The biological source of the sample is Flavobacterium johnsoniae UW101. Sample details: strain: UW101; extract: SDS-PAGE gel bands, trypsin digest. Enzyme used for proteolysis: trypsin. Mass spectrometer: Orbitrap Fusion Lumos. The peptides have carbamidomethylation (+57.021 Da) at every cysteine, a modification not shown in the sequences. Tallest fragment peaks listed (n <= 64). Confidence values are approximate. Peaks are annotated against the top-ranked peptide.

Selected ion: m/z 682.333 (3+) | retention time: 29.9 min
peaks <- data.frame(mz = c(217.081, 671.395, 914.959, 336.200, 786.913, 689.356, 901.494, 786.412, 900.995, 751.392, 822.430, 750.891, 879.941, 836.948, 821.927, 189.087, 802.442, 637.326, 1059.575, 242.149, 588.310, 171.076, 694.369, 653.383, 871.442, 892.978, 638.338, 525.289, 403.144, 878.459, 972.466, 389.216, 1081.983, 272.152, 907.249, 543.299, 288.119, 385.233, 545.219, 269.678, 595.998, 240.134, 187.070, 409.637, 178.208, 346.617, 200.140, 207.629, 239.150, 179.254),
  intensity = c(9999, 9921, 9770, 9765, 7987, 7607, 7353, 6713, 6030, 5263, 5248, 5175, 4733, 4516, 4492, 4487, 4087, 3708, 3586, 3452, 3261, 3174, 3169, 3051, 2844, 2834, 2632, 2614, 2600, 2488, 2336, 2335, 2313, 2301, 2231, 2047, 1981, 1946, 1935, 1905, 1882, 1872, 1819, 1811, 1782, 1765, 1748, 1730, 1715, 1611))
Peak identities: 189.087 a2 | 217.081 b2 | 288.119 b3 | 336.200 y5(2+) | 403.144 b4 | 525.289 internal PRDR | 545.219 b6 | 637.326 y11(2+) | 653.383 y5-H2O | 671.395 y5 | 750.891 y13(2+) | 751.392 y13(2+) M+1 | 821.927 y15(2+) | 822.430 y15(2+) M+1 | 914.959 y17(2+) | 972.466 y18(2+)
Sequence: TDADAANLLTSDADPRDRK [fairly confident, 90%]
Formula: C82H137N27O34; Matched intensity: 43%; Taxon: Flavobacterium johnsoniae; Neutral mass: 2043.977 Da; Order not fixed by the main ion series: N7-L8, L9-D14, P15-K19
Likely also present: LQKGESNILEKITAQNQK/3 at m/z 681.38, with 242.149 b2 | 389.216 y3 | 588.310 y5 | 689.356 y6 | 802.442 y7 | 1059.575 y9